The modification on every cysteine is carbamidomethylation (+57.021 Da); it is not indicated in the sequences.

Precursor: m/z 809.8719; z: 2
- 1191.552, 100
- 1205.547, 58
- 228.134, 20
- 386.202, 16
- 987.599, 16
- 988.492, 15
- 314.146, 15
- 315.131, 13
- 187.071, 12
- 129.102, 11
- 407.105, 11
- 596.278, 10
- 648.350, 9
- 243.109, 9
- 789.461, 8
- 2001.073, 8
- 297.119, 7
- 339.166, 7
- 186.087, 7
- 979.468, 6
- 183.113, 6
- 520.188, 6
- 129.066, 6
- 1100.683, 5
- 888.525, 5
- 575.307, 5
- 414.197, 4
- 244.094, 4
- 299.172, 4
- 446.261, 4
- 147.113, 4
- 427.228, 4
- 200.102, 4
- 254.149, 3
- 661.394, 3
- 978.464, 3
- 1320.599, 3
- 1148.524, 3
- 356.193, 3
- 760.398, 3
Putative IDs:
- AGEGVGCGNEIEDAIK (98%)
Mods: only the fixed ones; Theoretical neutral mass: 1617.7305 Da; Precursor mass error: -0.7 ppm; Explained intensity: 34%; Cleavages seen: 8 of 15; Order not shown by the fragments: A1-G2, E3-G4, G8-I11, D13-I15
Explained peaks:
- 1191.552, 100 <unknown>
- 1205.547, 58 <y11>
- 228.134, 20 <unknown>
- 386.202, 16 <a5>
- 987.599, 16 <unknown>
- 988.492, 15 <y9>
- 314.146, 15 <unknown>
- 315.131, 13 <b4>
- 187.071, 12 <unknown>
- 129.102, 11 <y1-H2O>
- 407.105, 11 <unknown>
- 596.278, 10 <unknown>
- 648.350, 9 <unknown>
- 243.109, 9 <unknown>
- 789.461, 8 <unknown>
- 2001.073, 8 <unknown>
- 297.119, 7 <b4-H2O>
- 339.166, 7 <unknown>
- 186.087, 7 <unknown>
- 979.468, 6 <unknown>
- 183.113, 6 <unknown>
- 520.188, 6 <unknown>
- 129.066, 6 <b2>
- 1100.683, 5 <unknown>
- 888.525, 5 <unknown>
- 575.307, 5 <y5>
- 414.197, 4 <b5>
- 244.094, 4 <GEG internal>
- 299.172, 4 <unknown>
- 446.261, 4 <y4>
- 147.113, 4 <y1>
- 427.228, 4 <unknown>
- 200.102, 4 <unknown>
- 254.149, 3 <unknown>
- 661.394, 3 <unknown>
- 978.464, 3 <unknown>
- 1320.599, 3 <unknown>
- 1148.524, 3 <y10>
- 356.193, 3 <unknown>
- 760.398, 3 <unknown>

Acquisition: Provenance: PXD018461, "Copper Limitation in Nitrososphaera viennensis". This one is from Nitrososphaera viennensis EN76. Conditions of this sample: strain: EN76; material: cells; treatment: copper limitation (TETA chelator); time: 13 days; extract: TRIzol protein extract. Digested with trypsin. Instrument of acquisition: Q Exactive Plus. Fragment m/z values are singly charged equivalents where a charge could be assigned, and as recorded otherwise.